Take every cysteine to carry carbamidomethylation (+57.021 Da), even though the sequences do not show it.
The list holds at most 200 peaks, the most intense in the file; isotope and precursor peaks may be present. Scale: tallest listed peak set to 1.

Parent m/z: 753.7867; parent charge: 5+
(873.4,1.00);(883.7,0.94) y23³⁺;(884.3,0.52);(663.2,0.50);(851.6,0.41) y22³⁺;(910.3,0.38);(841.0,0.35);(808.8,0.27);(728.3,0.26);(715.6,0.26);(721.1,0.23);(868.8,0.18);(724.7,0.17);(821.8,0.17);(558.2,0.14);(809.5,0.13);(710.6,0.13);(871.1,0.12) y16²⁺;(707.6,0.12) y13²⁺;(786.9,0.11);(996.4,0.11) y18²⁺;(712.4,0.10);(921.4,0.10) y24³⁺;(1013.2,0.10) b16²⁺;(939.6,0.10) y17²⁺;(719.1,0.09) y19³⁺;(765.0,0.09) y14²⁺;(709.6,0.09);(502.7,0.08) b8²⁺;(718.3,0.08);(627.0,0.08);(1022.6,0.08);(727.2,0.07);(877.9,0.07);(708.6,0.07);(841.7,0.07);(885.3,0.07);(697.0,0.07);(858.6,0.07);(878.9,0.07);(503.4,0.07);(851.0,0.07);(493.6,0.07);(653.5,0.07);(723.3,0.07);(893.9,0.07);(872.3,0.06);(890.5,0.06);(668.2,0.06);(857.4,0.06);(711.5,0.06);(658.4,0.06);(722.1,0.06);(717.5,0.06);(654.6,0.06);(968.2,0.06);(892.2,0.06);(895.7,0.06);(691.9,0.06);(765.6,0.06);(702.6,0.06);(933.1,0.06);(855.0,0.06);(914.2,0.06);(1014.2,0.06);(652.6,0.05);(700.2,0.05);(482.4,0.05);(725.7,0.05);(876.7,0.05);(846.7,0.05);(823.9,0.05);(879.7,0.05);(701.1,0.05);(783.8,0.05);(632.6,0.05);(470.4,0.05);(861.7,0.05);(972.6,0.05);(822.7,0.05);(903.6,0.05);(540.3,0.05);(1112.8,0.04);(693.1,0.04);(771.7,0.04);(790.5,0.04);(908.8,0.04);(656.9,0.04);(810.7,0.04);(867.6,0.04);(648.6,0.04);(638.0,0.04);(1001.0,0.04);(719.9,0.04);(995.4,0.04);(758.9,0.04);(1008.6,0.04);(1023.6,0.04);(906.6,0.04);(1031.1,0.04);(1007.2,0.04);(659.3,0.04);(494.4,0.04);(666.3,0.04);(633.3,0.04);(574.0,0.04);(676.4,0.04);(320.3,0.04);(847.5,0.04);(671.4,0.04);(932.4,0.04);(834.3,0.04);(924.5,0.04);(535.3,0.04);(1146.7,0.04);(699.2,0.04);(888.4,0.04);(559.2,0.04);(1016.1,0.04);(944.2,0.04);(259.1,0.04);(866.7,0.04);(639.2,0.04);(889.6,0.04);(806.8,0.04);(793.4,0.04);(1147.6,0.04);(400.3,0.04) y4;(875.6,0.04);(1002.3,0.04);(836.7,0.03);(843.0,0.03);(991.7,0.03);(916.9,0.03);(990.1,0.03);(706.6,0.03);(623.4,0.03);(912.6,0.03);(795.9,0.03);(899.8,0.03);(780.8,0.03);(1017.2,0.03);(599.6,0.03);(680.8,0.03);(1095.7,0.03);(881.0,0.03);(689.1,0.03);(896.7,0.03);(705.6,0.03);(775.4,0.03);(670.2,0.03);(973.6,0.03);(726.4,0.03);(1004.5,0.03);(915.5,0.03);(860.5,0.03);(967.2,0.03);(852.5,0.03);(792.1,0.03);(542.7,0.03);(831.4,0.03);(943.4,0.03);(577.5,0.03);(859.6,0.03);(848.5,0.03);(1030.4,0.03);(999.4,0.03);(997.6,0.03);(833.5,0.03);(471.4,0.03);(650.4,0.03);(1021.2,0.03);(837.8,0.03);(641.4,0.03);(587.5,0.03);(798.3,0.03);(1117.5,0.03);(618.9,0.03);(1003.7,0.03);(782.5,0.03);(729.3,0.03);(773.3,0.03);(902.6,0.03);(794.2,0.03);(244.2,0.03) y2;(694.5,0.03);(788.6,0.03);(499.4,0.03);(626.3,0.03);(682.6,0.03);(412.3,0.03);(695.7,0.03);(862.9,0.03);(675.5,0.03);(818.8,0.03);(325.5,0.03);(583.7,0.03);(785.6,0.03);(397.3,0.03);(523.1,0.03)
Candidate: [Acetyl]-SM[Oxidation]EESIIRIPPYHYIHVLDQNSNVSRVEVGPK
Match confidence: highly likely
Modified residues: acetylation on the N-terminus and oxidation on M2
Chemical formula: C166H262N46O52S
Calculated monoisotopic mass: 3763.8992 Da
Backbone bonds with an ion: 11 of 31
Taxon: Bos taurus
Residues whose order the peaks leave open: S1-R8, P11-H13, V17-L18, Q20-E28, V29-G30, P31-K32

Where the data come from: Sampled organism(s): Bos taurus. Conditions of this sample: material: follicular fluid extracellular vesicles; setting: small antral follicles 3-6 mm; extract: SDS-PAGE 10 bands, in-gel trypsin digest. Proteins were proteolysed with trypsin. Spectra were acquired on LTQ Orbitrap Velos. Fragment m/z values are accurate only to about 0.5.